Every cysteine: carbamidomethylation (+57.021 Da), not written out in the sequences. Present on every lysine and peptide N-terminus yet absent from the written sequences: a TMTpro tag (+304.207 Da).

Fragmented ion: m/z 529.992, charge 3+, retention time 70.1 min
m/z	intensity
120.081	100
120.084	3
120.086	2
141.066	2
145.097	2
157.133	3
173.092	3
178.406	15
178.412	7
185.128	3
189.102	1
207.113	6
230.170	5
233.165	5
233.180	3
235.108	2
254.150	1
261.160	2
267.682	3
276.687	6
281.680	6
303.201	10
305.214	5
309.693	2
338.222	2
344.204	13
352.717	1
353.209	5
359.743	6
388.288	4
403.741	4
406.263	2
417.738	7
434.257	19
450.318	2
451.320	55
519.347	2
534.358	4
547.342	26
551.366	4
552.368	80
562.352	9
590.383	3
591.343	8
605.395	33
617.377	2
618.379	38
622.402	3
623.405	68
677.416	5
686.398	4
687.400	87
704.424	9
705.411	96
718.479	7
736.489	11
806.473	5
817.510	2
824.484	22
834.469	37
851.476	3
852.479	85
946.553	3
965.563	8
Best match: ELASFLATK
Certainty: 0.99
Lower-ranked matches: none close
Elemental formula: C61[13C]14H124N12[15N]4O20; Monoisotopic mass: 1586.9529 Da; Intensity explained: 86%; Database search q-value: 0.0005; From protein: Phosphopentomutase (PGM2, Q96G03); Location: 449-457; Measured neutral mass: 1586.954 Da; Cleavage: one end was not made by the enzyme; Residues the ladder does not order: none
Assignments:
m/z 120.08: imm F
m/z 145.10: int AT-CO
m/z 157.13: int LA-CO
m/z 173.09: int AT
m/z 185.13: int LA
m/z 207.11: int SF-CO
m/z 233.17: int FL-CO
m/z 235.11: int SF
m/z 261.16: int FL
m/z 267.68: y2-H2O^2+
m/z 276.69: y2^2+
m/z 303.20: y3-H2O^2+
m/z 305.21: cleaved tag
m/z 359.74: y4-H2O^2+
m/z 406.26: a1
m/z 434.26: b1
m/z 451.32: y1
m/z 519.35: a2
m/z 534.36: y2-H2O
m/z 547.34: b2
m/z 552.37: y2
m/z 590.38: a3
m/z 605.40: y3-H2O
m/z 618.38: b3
m/z 623.41: y3
m/z 677.42: a4
m/z 687.40: b4-H2O
m/z 705.41: b4
m/z 718.48: y4-H2O
m/z 736.49: y4
m/z 824.48: a5
m/z 834.47: b5-H2O
m/z 852.48: b5
m/z 965.56: b6

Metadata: Organism(s): Homo sapiens. Proteins were proteolysed with trypsin. Spectra from Orbitrap Fusion Lumos, fragmentation method HCD.